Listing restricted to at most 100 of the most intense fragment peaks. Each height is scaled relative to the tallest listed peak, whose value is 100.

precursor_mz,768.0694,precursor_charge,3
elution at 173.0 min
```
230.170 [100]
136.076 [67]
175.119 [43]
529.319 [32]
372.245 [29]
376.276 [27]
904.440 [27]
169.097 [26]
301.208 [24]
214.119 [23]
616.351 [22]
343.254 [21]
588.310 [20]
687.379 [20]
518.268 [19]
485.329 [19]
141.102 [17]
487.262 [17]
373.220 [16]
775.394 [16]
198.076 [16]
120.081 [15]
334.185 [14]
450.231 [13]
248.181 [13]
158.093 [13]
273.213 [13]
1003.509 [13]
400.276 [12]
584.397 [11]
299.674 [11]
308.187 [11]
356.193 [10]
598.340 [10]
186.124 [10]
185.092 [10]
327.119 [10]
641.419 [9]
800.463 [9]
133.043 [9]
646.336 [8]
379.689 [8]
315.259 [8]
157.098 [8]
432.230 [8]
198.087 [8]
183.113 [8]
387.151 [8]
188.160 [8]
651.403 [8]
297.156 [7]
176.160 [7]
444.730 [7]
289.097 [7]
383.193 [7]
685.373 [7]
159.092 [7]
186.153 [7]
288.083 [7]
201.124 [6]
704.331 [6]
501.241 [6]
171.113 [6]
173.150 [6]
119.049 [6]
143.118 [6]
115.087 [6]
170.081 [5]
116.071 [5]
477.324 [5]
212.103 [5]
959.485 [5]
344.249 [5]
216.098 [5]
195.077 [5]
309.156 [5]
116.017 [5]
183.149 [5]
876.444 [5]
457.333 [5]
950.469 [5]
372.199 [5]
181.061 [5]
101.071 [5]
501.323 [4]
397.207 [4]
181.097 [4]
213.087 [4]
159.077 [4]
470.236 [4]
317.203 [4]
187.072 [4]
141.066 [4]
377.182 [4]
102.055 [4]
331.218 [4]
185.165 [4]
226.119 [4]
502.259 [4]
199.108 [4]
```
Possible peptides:
* [+229.1629]-LGESC[+57.0215]QVVGDDLLVTNPTR, confident, 99%
Elemental formula: C94[13C]4H165N26[15N]O34S
Calculated monoisotopic mass: 2301.1838 Da
Intensity explained: 38%
Cleavages seen: 12 of 18
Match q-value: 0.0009
Precursor neutral mass: 2301.186 Da
Order not shown by the fragments: C5-Q6, V8-L12, P17-T18
Matched peaks: y1 +R (175.119) | y3 +PT (373.220) | y4 +N (487.262) | y5 +T (588.310) | y6 +V (687.379) | y7 +L (800.463) | b1 +[+229.1629]-L (343.254) | b2 +G (400.276) | b3 +E (529.319) | b4 +S (616.351) | b6 +C[+57.0215]Q (904.440) | b7 +V (1003.509) | y1-NH3 (158.093) | y3-NH3 (356.193) | y4-NH3 (470.236) | b4-H2O (598.340) | a1 (315.259) | a3 (501.323) | a6 (876.444) | int GDD (288.083) | int VGDD (387.151) | Imm-Q (101.071) | Imm-E (102.055) | Imm-C(cam) (133.043) | tag ion (230.170)

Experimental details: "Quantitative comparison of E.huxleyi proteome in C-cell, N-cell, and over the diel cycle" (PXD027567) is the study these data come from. The specimen is from Emiliania huxleyi. Proteins were proteolysed with trypsin. MS/MS on Q Exactive HF, fragmentation by HCD.